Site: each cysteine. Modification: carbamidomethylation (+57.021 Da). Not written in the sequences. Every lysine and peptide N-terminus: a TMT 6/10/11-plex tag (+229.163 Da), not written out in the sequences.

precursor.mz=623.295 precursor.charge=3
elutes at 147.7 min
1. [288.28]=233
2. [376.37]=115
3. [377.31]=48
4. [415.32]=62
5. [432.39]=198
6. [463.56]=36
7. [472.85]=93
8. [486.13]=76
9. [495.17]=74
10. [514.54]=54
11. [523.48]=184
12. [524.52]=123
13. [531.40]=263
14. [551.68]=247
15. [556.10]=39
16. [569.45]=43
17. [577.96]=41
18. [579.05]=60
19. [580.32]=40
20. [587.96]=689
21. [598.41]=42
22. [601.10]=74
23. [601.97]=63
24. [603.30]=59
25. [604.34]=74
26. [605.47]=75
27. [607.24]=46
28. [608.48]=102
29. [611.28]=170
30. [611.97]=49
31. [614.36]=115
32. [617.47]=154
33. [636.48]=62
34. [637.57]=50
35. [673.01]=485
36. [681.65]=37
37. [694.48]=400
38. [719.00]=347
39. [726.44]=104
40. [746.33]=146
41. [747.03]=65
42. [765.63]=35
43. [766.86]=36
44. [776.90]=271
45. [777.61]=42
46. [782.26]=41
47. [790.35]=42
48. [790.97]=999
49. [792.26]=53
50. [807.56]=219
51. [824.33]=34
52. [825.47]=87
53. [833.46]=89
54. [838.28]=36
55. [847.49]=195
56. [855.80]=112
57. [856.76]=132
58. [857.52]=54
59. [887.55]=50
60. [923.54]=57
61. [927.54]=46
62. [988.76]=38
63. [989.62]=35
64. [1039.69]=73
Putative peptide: unidentified

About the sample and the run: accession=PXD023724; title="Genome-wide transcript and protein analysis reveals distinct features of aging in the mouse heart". The analysed material came from Mus musculus. Whole hearts lysed in SDS buffer, reduced/alkylated, methanol/chloroform precipitated, Lys-C/trypsin digested, TMT 10-plex labelled, basic reversed-phase fractionated into 24 fractions, LC-MS/MS on Orbitrap Fusion. Sample conditions: strain: Diversity Outbred; material: heart; mixed in run: 10 mice of ages 6, 12 and 18 months, both sexes. The digesting enzyme was trypsin. Instrument used: Orbitrap Fusion. Fragmentation used: CID. Expect fragment mass errors of up to 0.5 m/z.